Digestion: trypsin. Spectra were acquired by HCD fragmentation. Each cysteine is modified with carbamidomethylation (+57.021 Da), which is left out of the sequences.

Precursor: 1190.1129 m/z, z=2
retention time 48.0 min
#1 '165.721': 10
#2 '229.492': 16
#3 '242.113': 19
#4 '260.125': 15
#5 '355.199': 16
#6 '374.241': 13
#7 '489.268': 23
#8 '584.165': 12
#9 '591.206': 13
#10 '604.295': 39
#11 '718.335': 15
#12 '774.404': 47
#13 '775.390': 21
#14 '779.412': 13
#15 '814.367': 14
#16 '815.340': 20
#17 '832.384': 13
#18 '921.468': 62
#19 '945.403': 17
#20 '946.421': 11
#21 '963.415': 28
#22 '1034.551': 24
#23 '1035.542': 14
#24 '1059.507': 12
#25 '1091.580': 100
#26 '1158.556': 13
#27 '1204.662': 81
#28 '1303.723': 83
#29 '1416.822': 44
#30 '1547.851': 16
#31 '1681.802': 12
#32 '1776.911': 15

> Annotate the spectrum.
374.241 -> y3 +NLK; 489.268 -> y4 +D; 604.295 -> y5 +D; 774.404 -> y7 +GL; 921.468 -> y8 +F; 1034.551 -> y9 +L; 1091.580 -> y10 +G; 1204.662 -> y11 +L; 1303.723 -> y12 +V; 1416.822 -> y13 +I; 1547.851 -> y14 +M; 1776.911 -> y16 +DN; 260.125 -> b3 +TGT; 718.335 -> b7; 832.384 -> b8 +N; 963.415 -> b9 +M; 242.113 -> b3-H2O; 355.199 -> b4-H2O; 814.367 -> b8-H2O; 815.340 -> b8-NH3; 945.403 -> b9-H2O; 1158.556 -> b11-NH3

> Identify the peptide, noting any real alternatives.
TGTLTEDNMIVLGLFGLDDNLK
Confidence: high

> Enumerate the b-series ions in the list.
b3, b7, b8 and b9.

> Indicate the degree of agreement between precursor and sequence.
m/z (calc) = 1190.1092; error = +3.1 ppm.

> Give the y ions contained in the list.
y3, y4, y5, y7, y8, y9, y10, y11, y12, y13, y14 and y16.